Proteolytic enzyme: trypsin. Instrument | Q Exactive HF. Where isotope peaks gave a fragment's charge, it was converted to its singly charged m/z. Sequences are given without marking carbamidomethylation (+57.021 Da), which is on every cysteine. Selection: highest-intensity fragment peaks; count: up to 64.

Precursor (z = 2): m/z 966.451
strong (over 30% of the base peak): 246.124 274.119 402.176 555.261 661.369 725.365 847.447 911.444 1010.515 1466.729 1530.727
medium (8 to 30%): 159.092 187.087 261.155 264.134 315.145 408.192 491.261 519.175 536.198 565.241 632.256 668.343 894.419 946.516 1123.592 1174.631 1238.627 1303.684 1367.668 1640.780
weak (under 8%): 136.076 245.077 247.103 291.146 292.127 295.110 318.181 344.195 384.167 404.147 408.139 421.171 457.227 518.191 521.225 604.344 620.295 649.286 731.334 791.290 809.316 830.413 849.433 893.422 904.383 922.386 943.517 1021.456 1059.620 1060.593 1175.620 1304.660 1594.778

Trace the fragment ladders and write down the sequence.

Neutral mass 1930.887 Da (precursor m/z 966.451, 2+).

We read the y series from the C-terminus, starting from water plus a proton (19.018):
y2 261.155: +242.137 = possibly E + L/I, or K + N (order not shown)
y3 408.192: +147.037 = M(+15.99)
y4 555.261: +147.069 = F
y5 668.343: +113.082 = L/I
y6 725.365: +57.022 = G
y7 911.444: +186.079 = W
y8 1010.515: +99.071 = V
y9 1123.592: +113.077 = L/I
y10 1238.627: +115.035 = D
y11 1367.668: +129.041 = E
y12 1530.727: +163.059 = Y
MH+ exceeds the last y ion by 401.17, corresponding to a stretch that the mass alone does not identify

b-ion series, N-terminus onward, starting at 1.007 (a proton):
b2 274.119: +273.112 = possibly C(+57.02) + L/I, or S + W (order not shown)
b3 402.176: +128.057 = Q
b4 565.241: +163.065 = Y
b6 809.316: +244.075 = possibly D + E, or M(+15.99) + P (order not shown)
b7 922.386: +113.070 = L/I
b8 1021.456: +99.070 = V

What the steps support is [273.112]QYEDLVWGLFM[+15.9949][242.137]; they leave the rest open. Mass does not tell L from I, so L stands for either.

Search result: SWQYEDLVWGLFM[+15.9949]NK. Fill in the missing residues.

273.112 = SW (calculated 273.111)
242.137 = NK (calculated 242.138)
The peptide's calculated mass is 1930.892 Da.

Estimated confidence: 0.99
Identified fragments: 911.44 = y7, 725.37 = y6, 274.12 = b2, 246.12 = a2, 847.45 = y7-CH4SO, 555.26 = y4, 1530.73 = y12, 1010.52 = y8, 402.18 = b3, 661.37 = y6-CH4SO, 1466.73 = y12-CH4SO, 1367.67 = y11, 408.19 = y3, 1238.63 = y10, 261.16 = y2, 946.52 = y8-CH4SO, 491.26 = y4-CH4SO, 1123.59 = y9, 894.42 = y7-NH3, 668.34 = y5, 565.24 = b4, 1640.78 = y13-H2O, 159.09 = Imm-W, 536.20 = int QYED, 315.15 = int WQ, 1174.63 = y10-CH4SO, 264.13 = int QY-CO, 791.29 = b6-H2O, 421.17 = int QYE, 292.13 = int QY, 344.20 = y3-CH4SO, 136.08 = Imm-Y, 408.14 = int YED, 904.38 = b7-H2O, 604.34 = y5-CH4SO, 521.23 = int YEDL, 245.08 = int ED, 384.17 = b3-H2O, 922.39 = b7, 457.23 = int EDLV, 318.18 = int GLF, 1021.46 = b8, 295.11 = int FM[+15.9949], 809.32 = b6